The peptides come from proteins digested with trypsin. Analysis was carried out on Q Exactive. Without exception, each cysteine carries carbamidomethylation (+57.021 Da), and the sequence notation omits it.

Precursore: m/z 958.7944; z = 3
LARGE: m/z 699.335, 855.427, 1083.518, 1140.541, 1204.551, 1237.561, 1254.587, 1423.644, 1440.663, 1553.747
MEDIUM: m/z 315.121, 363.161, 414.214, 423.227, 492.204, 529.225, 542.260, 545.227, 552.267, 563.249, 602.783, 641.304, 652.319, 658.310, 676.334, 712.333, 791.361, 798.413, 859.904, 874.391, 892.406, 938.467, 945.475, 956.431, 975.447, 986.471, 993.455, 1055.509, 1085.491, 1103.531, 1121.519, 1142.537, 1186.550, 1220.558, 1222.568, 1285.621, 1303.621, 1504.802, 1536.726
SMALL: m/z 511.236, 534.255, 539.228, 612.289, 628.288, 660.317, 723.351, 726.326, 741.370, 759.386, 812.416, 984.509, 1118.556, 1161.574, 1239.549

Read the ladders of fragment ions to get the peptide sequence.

The precursor, m/z 958.7944 with charge state 3+, has neutral mass 2873.361 Da.

y series (read from the C-terminus; start 19.018, water plus a proton):
y? 423.227: +404.209 = unidentified residues
y? 552.267: +129.040 = E
y? 699.335: +147.068 = F
y? 798.413: +99.078 = V
y? 855.427: +57.014 = G
y? 986.471: +131.044 = M
y? 1083.518: +97.047 = P
y? 1140.541: +57.023 = G
y? 1254.587: +114.046 = N
y? 1440.663: +186.076 = W
y? 1553.747: +113.084 = L/I
Delta (MH+ - last y): 1320.62 = unidentified residues

b ions: N-terminus first, starting mass one proton (1.007):
b? 363.161: +362.154 = unidentified residues
b? 492.204: +129.043 = E
b? 563.249: +71.045 = A
b? 676.334: +113.085 = L/I
b? 791.361: +115.027 = D
b? 892.406: +101.045 = T
b? 993.455: +101.049 = T
b? 1121.519: +128.064 = Q
b? 1222.568: +101.049 = T

The complement of y 1553.747 lies 99.06 from b 1222.568: V

So far the sequence reads [gap 362.154]EALDTTQTVLWNGPMGVFE[gap 404.209], with masses in place of the unread parts. L = Leu or Ile.

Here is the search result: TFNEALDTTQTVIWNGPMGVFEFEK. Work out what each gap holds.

- TFN: calculated 362.159, observed 362.154
- FEK: calculated 404.206, observed 404.209
Total: 2873.358 Da calculated, 2873.361 Da from the precursor.

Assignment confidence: 99%
What each peak is: 363.161 = b3+, 414.214 = internal-IWN, 423.227 = y3+, 492.204 = b4+, 534.255 = y4-H2O+, 542.260 = y9++, 545.227 = b5-H2O+, 552.267 = y4+, 563.249 = b5+, 658.310 = b6-H2O+, 676.334 = b6+, 699.335 = y5+, 712.333 = y12-NH3++, 791.361 = b7+, 798.413 = y6+, 855.427 = y7+, 874.391 = b8-H2O+, 892.406 = b8+, 975.447 = b9-H2O+, 986.471 = y8+, 993.455 = b9+, 1083.518 = y9+, 1121.519 = b10+, 1140.541 = y10+, 1204.551 = b11-H2O+, 1222.568 = b11+, 1237.561 = y11-NH3+, 1254.587 = y11+, 1303.621 = b12-H2O+, 1423.644 = y12-NH3+, 1440.663 = y12+, 1536.726 = y13-NH3+, 1553.747 = y13+